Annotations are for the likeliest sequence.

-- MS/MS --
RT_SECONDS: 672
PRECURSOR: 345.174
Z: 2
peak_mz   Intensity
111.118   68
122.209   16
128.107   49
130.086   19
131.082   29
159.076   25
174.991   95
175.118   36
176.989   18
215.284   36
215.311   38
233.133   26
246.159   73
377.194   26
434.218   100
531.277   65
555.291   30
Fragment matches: 175.118 [y1], 246.159 [y2], 377.194 [y3], 434.218 [y4], 531.277 [y5], 159.076 [b2], 131.082 [a2]
Peptide call: ASPGMAR [confident, 99%]
Calculated mass: 688.3326 Da
Organism: Mycobacterium tuberculosis
Neutral mass: 688.333 Da
Residues the ladder does not order: A1-S2

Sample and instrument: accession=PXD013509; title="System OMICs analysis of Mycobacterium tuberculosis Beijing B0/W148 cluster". Organism: Mycobacterium tuberculosis. The sample: material: cells; medium: Middlebrook 7H9 with OADC; extract: whole-cell lysate, in-gel trypsin digest. The protease here was trypsin. Run on Q Exactive.